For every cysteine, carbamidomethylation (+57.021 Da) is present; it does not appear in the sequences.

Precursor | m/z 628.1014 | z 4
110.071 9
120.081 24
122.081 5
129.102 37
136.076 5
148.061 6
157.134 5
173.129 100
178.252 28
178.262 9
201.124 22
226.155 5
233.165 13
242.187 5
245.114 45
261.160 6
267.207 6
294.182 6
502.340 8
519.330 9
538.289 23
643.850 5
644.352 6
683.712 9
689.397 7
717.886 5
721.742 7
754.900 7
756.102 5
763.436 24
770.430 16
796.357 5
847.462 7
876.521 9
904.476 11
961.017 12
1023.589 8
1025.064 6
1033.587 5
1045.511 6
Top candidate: SLFLKLDALSNFHFIPKPPVPE (99%)
Mods: none
Theoretical neutral mass: 2508.3781 Da
Precursor error: -0.6 ppm
Explained intensity: 72%
Bond coverage: 11 of 21
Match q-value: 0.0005
From protein: U3 small nucleolar ribonucleoprotein protein MPP10 (MPHOSPH10, O00566)
Position in protein: 502-523
Species: Homo sapiens
Measured neutral mass: 2508.376 Da
Stretches of unproven order: S1-L2, F3-L4, D7-L9, S10-H13, P16-K17, P18-V20
Annotation: 148.061 -> y1; 245.114 -> y2; 538.289 -> y5; 763.436 -> y7; 876.521 -> y8; 1023.589 -> y9; 754.900 -> y13++; 904.476 -> y16++; 961.017 -> y17++; 1025.064 -> y18++; 683.712 -> y18+++; 770.430 -> y20+++; 201.124 -> b2; 173.129 -> a2; 226.155 -> int(PK); 233.165 -> int(LF-CO); 242.187 -> int(LK); 261.160 -> int(LF); 294.182 -> int(PPV); 502.340 -> int(LFLK); 519.330 -> int(PKPPV); 110.071 -> immonium H; 120.081 -> immonium F

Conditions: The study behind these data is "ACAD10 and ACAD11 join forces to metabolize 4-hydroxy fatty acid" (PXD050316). This sample is of Homo sapiens origin. HA/SBP-tagged ACAD10 affinity-purified from HepG2 lysate with anti-HA or streptavidin beads; S-Trap digestion with trypsin/LysC; nano-LC reversed-phase C18 gradient; Orbitrap Fusion Lumos DDA with HCD, Orbitrap MS1/MS2; Proteome Discoverer Sequest search. Experimental condition: material: cell lysate affinity pull-down; extract: anti-HA pull-down. Which instrument and fragmentation? Orbitrap Fusion Lumos and HCD.